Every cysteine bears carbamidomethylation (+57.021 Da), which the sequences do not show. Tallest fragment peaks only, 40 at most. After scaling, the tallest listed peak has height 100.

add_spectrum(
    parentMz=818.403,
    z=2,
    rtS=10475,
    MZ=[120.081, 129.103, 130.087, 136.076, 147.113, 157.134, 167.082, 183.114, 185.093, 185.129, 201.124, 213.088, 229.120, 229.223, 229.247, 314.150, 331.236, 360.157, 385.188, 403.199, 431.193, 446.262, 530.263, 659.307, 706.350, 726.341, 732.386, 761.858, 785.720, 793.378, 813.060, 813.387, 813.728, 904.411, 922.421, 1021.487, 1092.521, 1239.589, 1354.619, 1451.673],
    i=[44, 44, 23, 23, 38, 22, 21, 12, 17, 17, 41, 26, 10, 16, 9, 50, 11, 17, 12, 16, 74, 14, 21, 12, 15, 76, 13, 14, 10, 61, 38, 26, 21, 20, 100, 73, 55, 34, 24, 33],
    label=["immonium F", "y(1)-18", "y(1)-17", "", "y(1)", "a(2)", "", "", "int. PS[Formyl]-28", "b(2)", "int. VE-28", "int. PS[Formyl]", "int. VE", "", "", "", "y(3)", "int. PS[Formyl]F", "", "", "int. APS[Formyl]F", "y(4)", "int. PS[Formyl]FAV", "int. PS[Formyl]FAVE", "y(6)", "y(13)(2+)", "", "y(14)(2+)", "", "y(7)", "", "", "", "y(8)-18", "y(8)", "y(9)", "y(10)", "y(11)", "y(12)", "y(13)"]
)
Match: IAPS[Formyl]FAVESMEDALK
Certainty: highly likely, 90%
Also possible: none close
Modifications: formylation on S4
Monoisotopic mass: 1634.7862 Da
Backbone bonds with an ion: 12 of 14
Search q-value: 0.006
Source protein: Carbamoyl-phosphate synthase [ammonia], mitochondrial (Cps1, Q8C196)
Taxon: Mus musculus
Precursor neutral mass: 1634.791 Da
Order not shown by the fragments: M10-E11, A13-L14

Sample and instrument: The sample under study is from Mus musculus. Sample details: material: primary hepatocytes; genotype: liver-specific Cluh knockout. The protease here was trypsin. The spectra come from Q Exactive, and fragmentation was by HCD.